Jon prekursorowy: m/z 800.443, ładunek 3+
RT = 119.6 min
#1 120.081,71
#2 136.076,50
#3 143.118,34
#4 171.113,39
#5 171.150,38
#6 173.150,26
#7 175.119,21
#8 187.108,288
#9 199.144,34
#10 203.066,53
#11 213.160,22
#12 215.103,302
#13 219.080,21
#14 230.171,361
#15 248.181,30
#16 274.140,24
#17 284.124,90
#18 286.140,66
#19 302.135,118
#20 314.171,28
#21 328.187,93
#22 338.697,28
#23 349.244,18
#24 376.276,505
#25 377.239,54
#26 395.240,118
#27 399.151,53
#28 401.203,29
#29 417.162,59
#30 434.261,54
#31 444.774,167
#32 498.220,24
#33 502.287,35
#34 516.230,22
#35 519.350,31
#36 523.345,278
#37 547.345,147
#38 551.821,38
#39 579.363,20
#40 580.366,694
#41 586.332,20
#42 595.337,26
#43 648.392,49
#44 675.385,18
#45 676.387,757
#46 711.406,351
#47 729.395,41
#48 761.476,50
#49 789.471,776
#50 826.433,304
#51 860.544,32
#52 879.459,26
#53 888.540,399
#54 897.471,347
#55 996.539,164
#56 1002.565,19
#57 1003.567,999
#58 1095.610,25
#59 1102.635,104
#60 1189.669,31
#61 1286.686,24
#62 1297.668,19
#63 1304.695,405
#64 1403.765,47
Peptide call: [TMT6plex]-FGLELVDVSDVVADMGFK[TMT6plex], probability 0.90
Modified residues: a TMT 6/10/11-plex tag on the N-terminus and a TMT 6/10/11-plex tag on K18
Chemical formula: C104[13C]8H177N21[15N]2O32S
Matched intensity: 91%
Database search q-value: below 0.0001
Protein match: Aspartate--tRNA(Asp/Asn) ligase (aspS, Q31NM6)
Position in protein: 296-313
Species: Synechococcus elongatus
Neutral mass: 2398.307 Da
Residues whose order the peaks leave open: none
Peaks accounted for: 376.276 = y1; 523.345 = y2; 580.366 = y3; 711.406 = y4; 826.433 = y5; 897.471 = y6; 996.539 = y7; 1095.610 = y8; 1297.668 = y10; 377.239 = b1; 434.261 = b2; 547.345 = b3; 676.387 = b4; 789.471 = b5; 888.540 = b6; 1003.567 = b7; 1102.635 = b8; 1189.669 = b9; 1304.695 = b10; 1403.765 = b11; 879.459 = y6-H2O; 1286.686 = b10-H2O; 349.244 = a1; 519.350 = a3; 648.392 = a4; 761.476 = a5; 860.544 = a6; 143.118 = int GL-CO; 171.113 = int GL; 171.150 = int VV-CO; 187.108 = int VS; 199.144 = int VV; 203.066 = int SD; 213.160 = int LV; 215.103 = int VD; 284.124 = int DVS-H2O; 286.140 = int VAD; 302.135 = int DVS; 314.171 = int VDV; 328.187 = int LVD; 401.203 = int VDVS; 417.162 = int DVSD; 120.081 = imm(F); 230.171 = tag ion

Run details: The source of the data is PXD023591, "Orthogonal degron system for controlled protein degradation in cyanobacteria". The sample under study is from Synechococcus elongatus PCC 7942 = FACHB-805. Sample details: strain: PCC 7942; method: TMT labelling, nanoLC-MS/MS Q Exactive HF-X, HCD DDA; mixed conditions: uninduced, 2 h induced, 4 h induced degron system (3 replicates each). Proteins were digested with trypsin.